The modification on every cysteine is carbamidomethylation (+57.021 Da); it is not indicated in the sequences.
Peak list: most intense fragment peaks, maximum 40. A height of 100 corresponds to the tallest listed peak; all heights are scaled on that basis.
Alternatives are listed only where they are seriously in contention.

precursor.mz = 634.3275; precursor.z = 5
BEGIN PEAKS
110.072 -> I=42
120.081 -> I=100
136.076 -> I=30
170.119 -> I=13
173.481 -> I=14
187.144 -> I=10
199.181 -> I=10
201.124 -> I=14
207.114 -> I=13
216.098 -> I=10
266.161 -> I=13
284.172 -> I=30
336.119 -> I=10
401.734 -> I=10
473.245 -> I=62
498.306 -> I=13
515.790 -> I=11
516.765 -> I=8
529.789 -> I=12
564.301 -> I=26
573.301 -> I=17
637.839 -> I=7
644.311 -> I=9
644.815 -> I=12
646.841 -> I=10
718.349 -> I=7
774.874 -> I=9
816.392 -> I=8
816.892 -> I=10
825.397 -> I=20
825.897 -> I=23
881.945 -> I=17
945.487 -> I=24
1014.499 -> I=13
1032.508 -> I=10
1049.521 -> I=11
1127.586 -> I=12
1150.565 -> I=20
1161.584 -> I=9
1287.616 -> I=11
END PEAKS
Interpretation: RKPVEGYDISFLITNFHTEQMYK(hib)HK 0.90
Mods: hydroxyisobutyrylation on K23 | Formula: C145H219N37O41S | Calculated mass: 3166.5910 Da | Precursor error: +3.2 ppm | Matched intensity: 83% | Backbone bonds with an ion: 12 of 24 | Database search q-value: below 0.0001 | Protein match: Actin-related protein 2/3 complex subunit 4 (Arpc4, P59999) | Location: 106-130 | Taxon: Mus musculus | Precursor neutral mass: 3166.601 Da | Residues whose order the peaks leave open: R1-D8, N15-F16, E19-Y22, H24-K25
What each peak is:
BEGIN PEAKS
110.072 -> I=42 (H immonium)
120.081 -> I=100 (F immonium)
136.076 -> I=30 (Y immonium)
170.119 -> I=13 (?)
173.481 -> I=14 (?)
187.144 -> I=10 (?)
199.181 -> I=10 (?)
201.124 -> I=14 (internal-IS)
207.114 -> I=13 (?)
216.098 -> I=10 (internal-TN)
266.161 -> I=13 (y2-18)
284.172 -> I=30 (y2)
336.119 -> I=10 (internal-GYD)
401.734 -> I=10 (?)
473.245 -> I=62 (b8(2+))
498.306 -> I=13 (y3)
515.790 -> I=11 (?)
516.765 -> I=8 (?)
529.789 -> I=12 (b9(2+))
564.301 -> I=26 (b10-18(2+))
573.301 -> I=17 (b10(2+))
637.839 -> I=7 (b11-18(2+))
644.311 -> I=9 (y9(2+))
644.815 -> I=12 (y9(2+) M+1)
646.841 -> I=10 (b11(2+))
718.349 -> I=7 (?)
774.874 -> I=9 (y11(2+))
816.392 -> I=8 (y12-18(2+))
816.892 -> I=10 (y12-17(2+))
825.397 -> I=20 (y12(2+))
825.897 -> I=23 (y12(2+) M+1)
881.945 -> I=17 (y13(2+))
945.487 -> I=24 (b8)
1014.499 -> I=13 (?)
1032.508 -> I=10 (y7-17)
1049.521 -> I=11 (y7)
1127.586 -> I=12 (b10-18)
1150.565 -> I=20 (y8)
1161.584 -> I=9 (?)
1287.616 -> I=11 (y9)
END PEAKS

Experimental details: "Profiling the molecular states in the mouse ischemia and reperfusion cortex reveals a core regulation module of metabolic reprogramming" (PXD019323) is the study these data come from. This sample is of Mus musculus origin. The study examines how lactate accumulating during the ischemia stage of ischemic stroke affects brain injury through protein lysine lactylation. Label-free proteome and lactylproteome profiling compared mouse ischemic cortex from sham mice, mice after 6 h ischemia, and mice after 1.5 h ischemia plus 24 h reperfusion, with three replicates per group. The digestion used trypsin. Instrument: Q Exactive Plus, HCD.